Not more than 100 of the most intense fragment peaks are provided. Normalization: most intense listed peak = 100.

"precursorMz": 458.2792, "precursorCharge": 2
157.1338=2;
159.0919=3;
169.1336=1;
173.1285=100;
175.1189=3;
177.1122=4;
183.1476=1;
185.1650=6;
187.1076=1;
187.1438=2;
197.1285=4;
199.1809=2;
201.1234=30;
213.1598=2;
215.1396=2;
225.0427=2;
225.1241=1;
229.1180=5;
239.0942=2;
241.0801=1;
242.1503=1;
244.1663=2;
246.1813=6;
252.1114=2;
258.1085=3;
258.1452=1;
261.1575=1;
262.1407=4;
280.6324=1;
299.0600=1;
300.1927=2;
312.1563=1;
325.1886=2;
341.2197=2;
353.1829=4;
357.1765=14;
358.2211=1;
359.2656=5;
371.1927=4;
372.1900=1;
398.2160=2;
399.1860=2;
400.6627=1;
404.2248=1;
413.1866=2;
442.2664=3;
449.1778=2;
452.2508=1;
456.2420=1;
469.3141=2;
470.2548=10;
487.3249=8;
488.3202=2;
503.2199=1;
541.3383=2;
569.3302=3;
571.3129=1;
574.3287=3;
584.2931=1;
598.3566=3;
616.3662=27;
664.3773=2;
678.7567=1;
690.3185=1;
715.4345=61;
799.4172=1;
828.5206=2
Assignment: SLVEQLVK
Reliability: 99%
PTMs: none; Chemical formula: C41H74N10O13; Calculated mass: 914.5437 Da; Explained intensity: 76%; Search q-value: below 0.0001; From protein: Uncharacterized protein (aq_336, O66668); Protein positions: 2-9; Protein's organism: Aquifex aeolicus; Order not fixed by the main ion series: V7-K8
Interpreted peaks: a2 173.13; int(LV-CO) 185.17; b2 201.12; int(LV) 213.16; int(VE) 229.12; int(QL) 242.15; y4++ 244.17; y2 246.18; int(EQ) 258.11; b3 300.19; int(QLV) 341.22; int(EQL-H2O) 353.18; int(VEQ) 357.18; y6++ 358.22; y3 359.27; int(EQL) 371.19; y4-H2O 469.31; y4 487.32; y5-H2O 598.36; y5 616.37; y6 715.43; y7 828.52

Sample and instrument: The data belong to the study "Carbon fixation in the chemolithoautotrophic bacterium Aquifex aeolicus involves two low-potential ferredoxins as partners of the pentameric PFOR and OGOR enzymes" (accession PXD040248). The sample analysed here came from Aquifex aeolicus. Conditions of this sample: strain: VF5; material: cells; medium: SME mineral medium with thiosulfate under H2/CO2; time: late exponential phase; extract: total protein extract (5% SDS), S-Trap digestion. The proteins were cleaved with trypsin. Precursors were fragmented using HCD; instrument: Q Exactive.